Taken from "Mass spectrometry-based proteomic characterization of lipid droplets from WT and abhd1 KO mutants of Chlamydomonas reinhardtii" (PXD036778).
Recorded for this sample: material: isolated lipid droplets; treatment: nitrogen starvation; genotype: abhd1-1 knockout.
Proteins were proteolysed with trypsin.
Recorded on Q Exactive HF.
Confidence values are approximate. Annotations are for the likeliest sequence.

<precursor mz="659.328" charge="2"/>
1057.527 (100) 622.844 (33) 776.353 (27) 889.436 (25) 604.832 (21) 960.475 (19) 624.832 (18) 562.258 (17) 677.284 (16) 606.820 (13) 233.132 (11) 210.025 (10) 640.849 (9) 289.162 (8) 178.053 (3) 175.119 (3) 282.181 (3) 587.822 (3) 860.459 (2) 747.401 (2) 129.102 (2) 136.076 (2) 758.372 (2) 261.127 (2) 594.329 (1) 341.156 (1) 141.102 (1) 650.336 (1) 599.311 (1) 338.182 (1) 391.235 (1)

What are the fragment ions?
175.119 = y1 +R | 289.162 = y2 +N | 562.258 = y5 +ASD | 677.284 = y6 +D | 776.353 = y7 +V | 889.436 = y8 +I | 960.475 = y9 +A | 1057.527 = y10 +P | 261.127 = b2 +M[Oxidation]L | 233.132 = a2 | 282.181 = int LPA

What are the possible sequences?
* M[Oxidation]LPAIVDASDNR: 99%

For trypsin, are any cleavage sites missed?
There are none.